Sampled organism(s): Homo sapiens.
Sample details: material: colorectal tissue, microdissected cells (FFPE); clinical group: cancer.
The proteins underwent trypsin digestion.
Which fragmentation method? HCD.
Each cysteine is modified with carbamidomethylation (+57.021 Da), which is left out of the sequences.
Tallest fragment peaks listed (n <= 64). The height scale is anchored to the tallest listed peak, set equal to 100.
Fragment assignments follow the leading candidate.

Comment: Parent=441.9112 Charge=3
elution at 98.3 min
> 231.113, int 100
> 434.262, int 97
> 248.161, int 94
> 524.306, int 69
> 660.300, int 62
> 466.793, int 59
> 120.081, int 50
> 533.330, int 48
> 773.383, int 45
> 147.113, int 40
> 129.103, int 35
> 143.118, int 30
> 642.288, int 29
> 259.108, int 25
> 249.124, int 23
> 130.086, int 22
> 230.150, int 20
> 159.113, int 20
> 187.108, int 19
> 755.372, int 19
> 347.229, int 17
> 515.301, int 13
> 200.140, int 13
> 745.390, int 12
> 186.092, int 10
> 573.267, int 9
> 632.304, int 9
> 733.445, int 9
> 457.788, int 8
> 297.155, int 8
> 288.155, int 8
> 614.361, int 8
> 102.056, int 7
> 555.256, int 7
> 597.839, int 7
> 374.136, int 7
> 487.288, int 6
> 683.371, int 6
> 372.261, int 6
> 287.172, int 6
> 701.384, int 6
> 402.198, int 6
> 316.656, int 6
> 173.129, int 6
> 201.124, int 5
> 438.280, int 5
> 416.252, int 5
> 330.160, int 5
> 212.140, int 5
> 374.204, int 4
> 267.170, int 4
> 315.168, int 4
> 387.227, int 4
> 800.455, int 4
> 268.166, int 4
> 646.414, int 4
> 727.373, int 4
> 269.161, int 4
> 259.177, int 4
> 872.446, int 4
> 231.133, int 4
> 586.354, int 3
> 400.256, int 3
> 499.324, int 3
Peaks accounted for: [(147.113, "y1 +K"), (248.161, "y2 +T"), (347.229, "y3 +V"), (434.262, "y4 +S"), (438.280, "y8++"), (466.793, "y9++ +G"), (524.306, "y10++ +D"), (597.839, "y11++ +F"), (129.103, "y1-H2O"), (130.086, "y1-NH3"), (230.150, "y2-H2O"), (231.133, "y2-NH3"), (416.252, "y4-H2O"), (457.788, "y9-H2O++"), (515.301, "y10-H2O++"), (259.108, "b2-H2O"), (374.136, "b3-H2O"), (872.446, "b8-H2O"), (102.056, "a1"), (249.124, "a2"), (159.113, "int SV-CO"), (173.129, "int SL-CO"), (187.108, "int SV"), (201.124, "int SL"), (288.155, "int SVT"), (120.081, "F immonium")]
Best match: EFDGKSLLSVTK
How sure: 0.99
Chemical formula: C59H98N14O20
Theoretical neutral mass: 1322.7082 Da
Precursor error: +2.7 ppm
Intensity explained: 56%
Backbone bonds with an ion: 8 of 11
Measured neutral mass: 1322.712 Da
Order taken from the database: K5-L8